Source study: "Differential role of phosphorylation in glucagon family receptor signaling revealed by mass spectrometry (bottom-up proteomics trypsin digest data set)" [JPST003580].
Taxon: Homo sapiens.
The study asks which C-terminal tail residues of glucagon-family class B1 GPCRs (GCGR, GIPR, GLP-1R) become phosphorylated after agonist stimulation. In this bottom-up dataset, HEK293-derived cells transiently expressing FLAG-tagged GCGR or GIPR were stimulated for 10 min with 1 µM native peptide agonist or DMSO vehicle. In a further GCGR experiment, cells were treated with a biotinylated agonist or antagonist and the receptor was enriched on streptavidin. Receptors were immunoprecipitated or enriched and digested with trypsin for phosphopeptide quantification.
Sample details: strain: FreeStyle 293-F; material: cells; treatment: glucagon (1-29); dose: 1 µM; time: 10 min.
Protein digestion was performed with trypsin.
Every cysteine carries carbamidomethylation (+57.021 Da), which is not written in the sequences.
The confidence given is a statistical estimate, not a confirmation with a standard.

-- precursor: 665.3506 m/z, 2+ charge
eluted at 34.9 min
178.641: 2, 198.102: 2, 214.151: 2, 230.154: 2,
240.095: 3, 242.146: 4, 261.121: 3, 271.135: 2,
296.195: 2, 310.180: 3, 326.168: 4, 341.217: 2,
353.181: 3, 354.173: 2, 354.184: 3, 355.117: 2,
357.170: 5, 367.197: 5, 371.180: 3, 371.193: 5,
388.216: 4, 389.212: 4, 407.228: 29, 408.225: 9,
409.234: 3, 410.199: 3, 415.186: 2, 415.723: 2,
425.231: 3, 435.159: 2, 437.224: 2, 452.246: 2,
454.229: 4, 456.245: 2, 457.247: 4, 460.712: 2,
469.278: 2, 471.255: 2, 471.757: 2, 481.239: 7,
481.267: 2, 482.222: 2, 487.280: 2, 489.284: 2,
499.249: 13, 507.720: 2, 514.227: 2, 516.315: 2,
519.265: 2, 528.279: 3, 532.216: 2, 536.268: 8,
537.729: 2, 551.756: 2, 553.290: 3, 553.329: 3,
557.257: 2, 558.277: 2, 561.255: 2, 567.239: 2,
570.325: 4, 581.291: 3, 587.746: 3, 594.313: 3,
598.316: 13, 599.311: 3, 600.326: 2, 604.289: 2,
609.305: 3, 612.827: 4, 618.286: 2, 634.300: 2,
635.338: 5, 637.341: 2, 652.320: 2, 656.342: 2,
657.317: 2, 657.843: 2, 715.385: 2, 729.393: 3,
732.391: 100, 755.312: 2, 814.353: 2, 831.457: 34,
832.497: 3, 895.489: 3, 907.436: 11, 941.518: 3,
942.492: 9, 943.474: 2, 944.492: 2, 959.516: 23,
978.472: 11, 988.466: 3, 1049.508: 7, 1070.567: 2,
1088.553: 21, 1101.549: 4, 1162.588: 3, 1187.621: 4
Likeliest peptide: unidentified
Neutral mass: 1328.687 Da